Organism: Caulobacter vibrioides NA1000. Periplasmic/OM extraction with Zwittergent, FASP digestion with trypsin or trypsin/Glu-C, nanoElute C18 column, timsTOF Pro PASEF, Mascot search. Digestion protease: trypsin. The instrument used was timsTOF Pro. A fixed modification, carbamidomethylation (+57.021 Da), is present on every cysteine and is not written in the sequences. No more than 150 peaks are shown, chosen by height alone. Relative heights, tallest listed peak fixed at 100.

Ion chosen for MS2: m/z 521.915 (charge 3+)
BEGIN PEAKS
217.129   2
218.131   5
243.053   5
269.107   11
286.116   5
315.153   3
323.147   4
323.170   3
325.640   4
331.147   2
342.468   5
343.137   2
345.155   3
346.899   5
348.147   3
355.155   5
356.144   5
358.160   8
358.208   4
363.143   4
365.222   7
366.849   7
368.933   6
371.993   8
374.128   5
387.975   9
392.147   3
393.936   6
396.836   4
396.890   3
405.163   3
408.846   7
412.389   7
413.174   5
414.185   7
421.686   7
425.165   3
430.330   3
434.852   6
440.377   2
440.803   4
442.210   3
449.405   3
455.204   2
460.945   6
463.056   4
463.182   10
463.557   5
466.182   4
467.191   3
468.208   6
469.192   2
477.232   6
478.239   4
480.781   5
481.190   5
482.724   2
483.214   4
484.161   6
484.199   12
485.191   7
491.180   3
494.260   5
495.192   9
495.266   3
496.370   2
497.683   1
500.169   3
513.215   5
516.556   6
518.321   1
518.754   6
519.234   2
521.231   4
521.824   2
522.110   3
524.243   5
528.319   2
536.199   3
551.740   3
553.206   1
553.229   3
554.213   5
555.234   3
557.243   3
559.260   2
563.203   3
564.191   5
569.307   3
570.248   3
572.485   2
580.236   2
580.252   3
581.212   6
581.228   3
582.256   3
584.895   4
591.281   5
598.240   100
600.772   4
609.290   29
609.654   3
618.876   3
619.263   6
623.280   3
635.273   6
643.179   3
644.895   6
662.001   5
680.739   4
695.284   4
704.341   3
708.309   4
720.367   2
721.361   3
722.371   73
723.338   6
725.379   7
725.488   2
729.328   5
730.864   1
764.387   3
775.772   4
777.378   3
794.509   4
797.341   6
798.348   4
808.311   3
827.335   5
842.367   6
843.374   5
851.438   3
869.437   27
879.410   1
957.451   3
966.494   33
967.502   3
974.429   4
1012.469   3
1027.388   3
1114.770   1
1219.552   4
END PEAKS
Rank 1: MHSQNPFLDEFAK (near certain)
PTMs: none
Chemical formula: C70H102N18O21S
Calculated monoisotopic mass: 1562.7188 Da
Intensity explained: 47%
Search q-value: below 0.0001
Protein: BMFP membrane fusogenic protein (CCNA_00526, A0A0H3C618)
Residues: 1-13
Species: Caulobacter vibrioides
What each peak is: 269.107 -> b2 | 348.147 -> b6^2+ | 356.144 -> b3 | 358.160 -> LDE internal | 365.222 -> y3 | 392.147 -> DEF internal | 413.174 -> b7-17^2+ | 421.686 -> b7^2+ | 463.182 -> DEFA internal | 466.182 -> b4-18 | 477.232 -> y4-17 | 478.239 -> y4-17 M+1 | 484.199 -> b4 | 494.260 -> y4 | 495.266 -> y4 M+1 | 570.248 -> a5 | 580.236 -> b5-18 | 581.212 -> b5-17 | 591.281 -> y5-18 | 598.240 -> b5 | 609.290 -> y5 | 695.284 -> b6 | 722.371 -> y6 | 842.367 -> b7 | 843.374 -> b7 M+1 | 851.438 -> y7-18 | 869.437 -> y7 | 966.494 -> y8 | 967.502 -> y8 M+1